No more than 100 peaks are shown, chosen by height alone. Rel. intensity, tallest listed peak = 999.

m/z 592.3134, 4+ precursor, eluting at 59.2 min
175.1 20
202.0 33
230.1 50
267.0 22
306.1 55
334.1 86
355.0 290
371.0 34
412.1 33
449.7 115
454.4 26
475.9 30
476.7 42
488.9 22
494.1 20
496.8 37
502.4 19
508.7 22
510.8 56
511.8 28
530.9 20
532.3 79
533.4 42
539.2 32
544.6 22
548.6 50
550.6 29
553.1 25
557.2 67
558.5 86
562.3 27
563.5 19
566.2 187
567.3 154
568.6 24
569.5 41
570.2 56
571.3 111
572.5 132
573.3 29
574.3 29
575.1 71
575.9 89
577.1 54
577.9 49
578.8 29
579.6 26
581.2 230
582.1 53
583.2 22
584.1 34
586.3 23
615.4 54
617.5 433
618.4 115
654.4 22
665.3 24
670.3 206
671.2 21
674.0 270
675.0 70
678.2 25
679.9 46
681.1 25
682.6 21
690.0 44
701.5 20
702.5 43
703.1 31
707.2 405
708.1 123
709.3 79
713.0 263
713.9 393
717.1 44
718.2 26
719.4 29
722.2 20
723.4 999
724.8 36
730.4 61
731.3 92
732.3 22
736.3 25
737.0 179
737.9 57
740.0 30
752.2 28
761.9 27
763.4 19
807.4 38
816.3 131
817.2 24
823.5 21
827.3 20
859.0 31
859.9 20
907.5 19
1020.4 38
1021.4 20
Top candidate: (cam)-TAEYKAWLLGLLRQHGC(cam)HR
Est. probability: 0.60
Peak labels: 175.1 (y1 +R), 334.1 (y5^2+), 617.5 (y10^2+), 674.0 (y11^2+ +L), 449.7 (y11^3+), 670.3 (y16^3+), 713.0 (y17^3+ +E), 737.0 (y18^3+ +A), 230.1 (b2 +(cam)-TA), 907.5 (b7), 707.2 (y17-H2O^3+), 558.5 (b9-H2O^2+)

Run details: Sample conditions: material: liver. Proteolysis: trypsin. How were the ions fragmented? By CID. The fragment scans are low resolution (about ±0.5 m/z).